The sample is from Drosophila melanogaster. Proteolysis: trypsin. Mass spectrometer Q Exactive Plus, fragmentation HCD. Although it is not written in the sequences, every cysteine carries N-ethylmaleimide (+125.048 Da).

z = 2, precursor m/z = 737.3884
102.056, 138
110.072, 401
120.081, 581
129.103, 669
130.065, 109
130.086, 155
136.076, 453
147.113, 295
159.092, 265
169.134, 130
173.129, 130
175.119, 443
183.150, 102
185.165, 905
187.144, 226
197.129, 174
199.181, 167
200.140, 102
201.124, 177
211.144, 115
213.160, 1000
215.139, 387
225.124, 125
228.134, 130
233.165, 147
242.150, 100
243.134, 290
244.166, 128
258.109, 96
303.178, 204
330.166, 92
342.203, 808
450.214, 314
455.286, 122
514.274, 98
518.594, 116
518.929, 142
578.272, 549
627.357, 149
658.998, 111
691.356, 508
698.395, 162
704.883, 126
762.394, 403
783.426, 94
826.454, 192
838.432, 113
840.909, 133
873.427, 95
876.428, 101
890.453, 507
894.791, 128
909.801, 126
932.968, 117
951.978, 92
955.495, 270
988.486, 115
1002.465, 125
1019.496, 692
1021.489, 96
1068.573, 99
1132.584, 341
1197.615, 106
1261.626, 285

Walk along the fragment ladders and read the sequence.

Neutral precursor mass: 1472.762 Da, from m/z 737.3884 at charge 2+.

y ladder as read from the C-terminus, with water plus a proton (19.018) as the base:
y1 175.119: +156.101 = R
y2 303.178: +128.059 = Q
y3 450.214: +147.036 = M(+15.99)
y4 578.272: +128.058 = Q
y5 691.356: +113.084 = L/I
y6 762.394: +71.038 = A
y7 890.453: +128.059 = Q
y8 1019.496: +129.043 = E
y9 1132.584: +113.088 = L/I
y10 1261.626: +129.042 = E
From the last y ion up to MH+: 212.14 = a gap that may be L/I + V (this step gives no order)

b ions in order from the N-terminus, measured from a proton (1.007):
b2 213.160: +212.153 = a gap that may be L/I + V (this step gives no order)
b3 342.203: +129.043 = E
b4 455.286: +113.083 = L/I
b? 783.426: +328.140 = a stretch of undetermined residues

Reading, N- to C-terminus: {212.153}ELEQALQM[Oxidation]QR (unresolved stretches are given as masses). Mass does not tell L from I, so L stands for either.

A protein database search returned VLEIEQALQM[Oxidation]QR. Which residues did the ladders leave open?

212.153: VL, 212.152 by calculation
The peptide's calculated mass is 1472.766 Da.

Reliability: 99%
Annotation:
- 213.160: b2
- 185.165: a2
- 342.203: b3
- 1019.496: y8
- 578.272: y4
- 691.356: y5
- 890.453: y7
- 175.119: y1
- 762.394: y6
- 215.139: LE-CO internal
- 1132.584: y9
- 450.214: y3
- 243.134: LE internal
- 1261.626: y10
- 955.495: y8-CH4SO
- 303.178: y2
- 826.454: y7-CH4SO
- 698.395: y6-CH4SO
- 627.357: y5-CH4SO
- 102.056: immonium E
- 225.124: LE-H2O internal
- 1002.465: y8-NH3
- 455.286: b4
- 242.150: LQ internal
- 514.274: y4-CH4SO
- 258.109: EQ internal
- 873.427: y7-NH3
- 783.426: b7